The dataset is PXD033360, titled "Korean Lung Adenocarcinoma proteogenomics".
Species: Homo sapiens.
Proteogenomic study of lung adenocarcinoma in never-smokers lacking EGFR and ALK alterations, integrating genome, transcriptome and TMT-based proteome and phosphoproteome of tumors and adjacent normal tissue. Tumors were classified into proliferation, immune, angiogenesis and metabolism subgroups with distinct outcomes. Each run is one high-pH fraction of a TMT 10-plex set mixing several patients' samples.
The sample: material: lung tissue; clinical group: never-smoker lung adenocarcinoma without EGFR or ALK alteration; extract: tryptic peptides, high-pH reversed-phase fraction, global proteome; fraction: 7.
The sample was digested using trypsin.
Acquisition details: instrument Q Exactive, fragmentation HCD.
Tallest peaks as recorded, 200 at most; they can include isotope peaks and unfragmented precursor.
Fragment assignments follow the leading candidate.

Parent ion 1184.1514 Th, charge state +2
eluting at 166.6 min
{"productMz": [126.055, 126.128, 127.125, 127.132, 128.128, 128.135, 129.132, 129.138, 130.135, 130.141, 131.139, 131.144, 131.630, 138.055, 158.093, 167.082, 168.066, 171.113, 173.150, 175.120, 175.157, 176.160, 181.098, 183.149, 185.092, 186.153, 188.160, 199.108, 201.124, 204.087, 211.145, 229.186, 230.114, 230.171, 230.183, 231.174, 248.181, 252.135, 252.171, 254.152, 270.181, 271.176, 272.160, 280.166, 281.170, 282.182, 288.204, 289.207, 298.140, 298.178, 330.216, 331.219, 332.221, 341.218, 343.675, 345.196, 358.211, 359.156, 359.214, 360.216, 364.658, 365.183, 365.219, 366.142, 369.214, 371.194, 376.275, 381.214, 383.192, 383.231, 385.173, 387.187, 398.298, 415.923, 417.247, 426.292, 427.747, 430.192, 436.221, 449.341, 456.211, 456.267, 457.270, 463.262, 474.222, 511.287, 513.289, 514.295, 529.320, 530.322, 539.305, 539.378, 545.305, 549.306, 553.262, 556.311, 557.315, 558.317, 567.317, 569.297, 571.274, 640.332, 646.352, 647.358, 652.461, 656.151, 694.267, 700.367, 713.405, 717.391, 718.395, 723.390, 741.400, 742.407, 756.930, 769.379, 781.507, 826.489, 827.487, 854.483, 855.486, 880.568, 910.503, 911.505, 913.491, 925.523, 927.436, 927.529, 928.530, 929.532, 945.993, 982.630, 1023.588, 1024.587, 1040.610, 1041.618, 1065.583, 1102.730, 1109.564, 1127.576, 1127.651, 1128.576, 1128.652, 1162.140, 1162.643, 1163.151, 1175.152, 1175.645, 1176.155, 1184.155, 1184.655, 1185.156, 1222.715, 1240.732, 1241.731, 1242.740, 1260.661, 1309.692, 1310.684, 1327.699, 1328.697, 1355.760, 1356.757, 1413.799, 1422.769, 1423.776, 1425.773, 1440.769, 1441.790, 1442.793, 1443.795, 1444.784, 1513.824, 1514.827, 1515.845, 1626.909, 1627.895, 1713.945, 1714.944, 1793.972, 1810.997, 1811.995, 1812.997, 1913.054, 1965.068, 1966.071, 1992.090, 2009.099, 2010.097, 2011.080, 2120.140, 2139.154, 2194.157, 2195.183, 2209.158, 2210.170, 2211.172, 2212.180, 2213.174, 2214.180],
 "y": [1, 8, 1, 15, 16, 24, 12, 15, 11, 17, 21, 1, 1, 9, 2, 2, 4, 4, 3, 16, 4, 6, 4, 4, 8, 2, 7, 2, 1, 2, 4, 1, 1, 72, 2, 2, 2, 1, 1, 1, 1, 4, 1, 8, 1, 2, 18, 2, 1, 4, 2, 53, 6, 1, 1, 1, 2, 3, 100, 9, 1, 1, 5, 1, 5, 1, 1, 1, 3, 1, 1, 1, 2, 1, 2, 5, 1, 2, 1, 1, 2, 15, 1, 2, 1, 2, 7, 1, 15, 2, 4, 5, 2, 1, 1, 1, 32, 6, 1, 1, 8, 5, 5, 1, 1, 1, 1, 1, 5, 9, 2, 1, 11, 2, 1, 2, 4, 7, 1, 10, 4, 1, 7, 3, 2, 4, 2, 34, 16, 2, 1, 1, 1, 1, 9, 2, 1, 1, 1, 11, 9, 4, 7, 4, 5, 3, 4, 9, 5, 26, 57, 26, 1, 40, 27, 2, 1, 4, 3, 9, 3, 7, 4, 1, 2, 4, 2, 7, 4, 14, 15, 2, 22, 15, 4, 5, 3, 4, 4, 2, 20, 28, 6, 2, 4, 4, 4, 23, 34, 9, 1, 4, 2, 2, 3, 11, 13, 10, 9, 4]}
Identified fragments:
- 175.120: y1
- 288.204: y2
- 417.247: y3
- 545.305: y4
- 646.352: y5
- 717.391: y6
- 927.529: y8
- 1040.610: y9
- 1127.651: y10
- 1240.732: y11
- 1355.760: y12
- 1442.793: y13
- 1513.824: y14
- 1626.909: y15
- 1713.945: y16
- 1810.997: y17
- 2009.099: y19
- 359.214: b1
- 456.267: b2
- 557.315: b3
- 741.400: b5
- 854.483: b6
- 925.523: b7
- 1127.576: b9
- 1327.699: b11
- 158.093: y1-NH3
- 271.176: y2-NH3
- 700.367: y6-NH3
- 910.503: y8-NH3
- 1023.588: y9-NH3
- 1222.715: y11-H2O
- 1425.773: y13-NH3
- 1793.972: y17-NH3
- 539.305: b3-H2O
- 723.390: b5-H2O
- 1109.564: b9-H2O
- 1309.692: b11-H2O
- 1422.769: b12-H2O
- 331.219: a1
- 529.320: a3
- 713.405: a5
- 826.489: a6
- 1175.152: p-H2O²⁺
- 1175.645: p-NH3²⁺
- 1184.155: p²⁺
- 167.082: int(PS-H2O)
- 171.113: int(PT-CO)
- 181.098: int(PT-H2O)
- 183.149: int(LP-CO)
- 185.092: int(PS)
- 199.108: int(PT)
- 201.124: int(SI)
- 211.145: int(LP)
- 230.114: int(TQ)
- 254.152: int(SIA-H2O)
- 272.160: int(SIA)
- 280.166: int(PSI-H2O)
- 282.182: int(PIA)
- 298.178: int(PSI)
- 359.156: int(TQE)
- 369.214: int(PSIA)
- 371.194: int(QEL)
- 383.192: int(PTPS)
- 383.231: int(PIAT)
- 387.187: int(IASD)
- 430.192: int(ATQE)
- 511.287: int(PIATQ)
- 567.317: int(PTPSIA)
- 571.274: int(PSIASD)
- 640.332: int(PIATQE)
- 230.171: intact tag
- 126.128: tag reporter
- 127.125: tag reporter
- 127.132: tag reporter
- 128.128: tag reporter
- 128.135: tag reporter
- 129.132: tag reporter
- 129.138: tag reporter
- 130.135: tag reporter
- 130.141: tag reporter
- 131.139: tag reporter
- 131.144: tag reporter
- 231.174: intact tag isotope
- 281.170: int(PSI-H2O) isotope
- 289.207: y2 isotope
- 332.221: a1 isotope
- 360.216: b1 isotope
- 457.270: b2 isotope
- 530.322: a3 isotope
- 558.317: b3 isotope
- 647.358: y5 isotope
- 718.395: y6 isotope
- 742.407: b5 isotope
- 827.487: a6 isotope
- 855.486: b6 isotope
- 911.505: y8-NH3 isotope
- 928.530: y8 isotope
- 929.532: y8 2nd isotope
- 1024.587: y9-NH3 isotope
- 1041.618: y9 isotope
- 1128.576: b9 isotope
- 1128.652: y10 isotope
- 1176.155: p-NH3²⁺ isotope
- 1184.655: p²⁺ isotope
- 1185.156: p²⁺ 2nd isotope
- 1241.731: y11 isotope
- 1242.740: y11 2nd isotope
- 1310.684: b11-H2O isotope
- 1328.697: b11 isotope
- 1356.757: y12 isotope
- 1443.795: y13 isotope
- 1514.827: y14 isotope
- 1714.944: y16 isotope
- 1811.995: y17 isotope
- 1812.997: y17 2nd isotope
- 2010.097: y19 isotope
Best match: (tmt)-EPTPSIASDISLPIATQELR, 0.99
Chemical formula: C101[13C]4H176N25[15N]O35
Monoisotopic mass: 2366.2896 Da
Mass error: -0.6 ppm
Intensity explained: 83%
Bond coverage: 18 of 19
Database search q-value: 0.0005
From protein: Extended synaptotagmin-2 (ESYT2, A0FGR8)
Protein positions: 751-770
Organism: Homo sapiens
Measured neutral mass: 2366.288 Da